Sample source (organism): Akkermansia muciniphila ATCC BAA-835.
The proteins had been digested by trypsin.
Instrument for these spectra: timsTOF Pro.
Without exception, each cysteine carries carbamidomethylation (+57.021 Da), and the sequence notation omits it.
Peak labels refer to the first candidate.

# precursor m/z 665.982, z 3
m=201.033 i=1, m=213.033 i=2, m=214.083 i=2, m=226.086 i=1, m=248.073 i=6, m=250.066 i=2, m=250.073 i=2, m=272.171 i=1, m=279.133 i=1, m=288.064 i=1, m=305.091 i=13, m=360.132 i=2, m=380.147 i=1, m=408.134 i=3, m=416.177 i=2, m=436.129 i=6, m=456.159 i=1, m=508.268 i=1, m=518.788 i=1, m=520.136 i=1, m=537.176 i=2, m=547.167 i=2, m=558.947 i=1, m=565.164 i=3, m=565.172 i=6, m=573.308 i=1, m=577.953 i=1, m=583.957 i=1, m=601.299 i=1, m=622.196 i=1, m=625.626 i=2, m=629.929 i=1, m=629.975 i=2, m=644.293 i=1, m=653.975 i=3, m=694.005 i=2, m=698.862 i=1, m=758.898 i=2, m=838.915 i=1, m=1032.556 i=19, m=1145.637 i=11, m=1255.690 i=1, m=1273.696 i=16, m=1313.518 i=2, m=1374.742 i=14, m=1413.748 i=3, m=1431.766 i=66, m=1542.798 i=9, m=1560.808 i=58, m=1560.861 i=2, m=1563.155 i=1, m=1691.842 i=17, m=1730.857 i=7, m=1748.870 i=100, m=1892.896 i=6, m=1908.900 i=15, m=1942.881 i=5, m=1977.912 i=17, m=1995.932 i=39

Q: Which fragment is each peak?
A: y2 +PR = 272.171, y9 = 1032.556, y10 +L = 1145.637, y11 +Q = 1273.696, y12 +T = 1374.742, y13 +G = 1431.766, y14 +E = 1560.808, y15 +M = 1691.842, y16 +G = 1748.870, y17 +C = 1908.900, b2 +SC = 248.073, b3 +G = 305.091, b4 +M = 436.129, b5 +E = 565.172, b6 +G = 622.196, y9-NH3^2 = 508.268, y11-H2O = 1255.690, y13-H2O = 1413.748, y14-H2O = 1542.798, y16-H2O = 1730.857, b5-H2O = 547.167, a4 = 408.134, a5 = 537.176, precursor = 1995.932, int(EGTQ) = 416.177

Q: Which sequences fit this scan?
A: SCGMEGTQLPSTTAFRPR
Est. probability: 0.99
Runners-up: n/a

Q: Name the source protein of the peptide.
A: DUF4197 domain-containing protein (Amuc_0016, B2UL74), residues 161 to 178.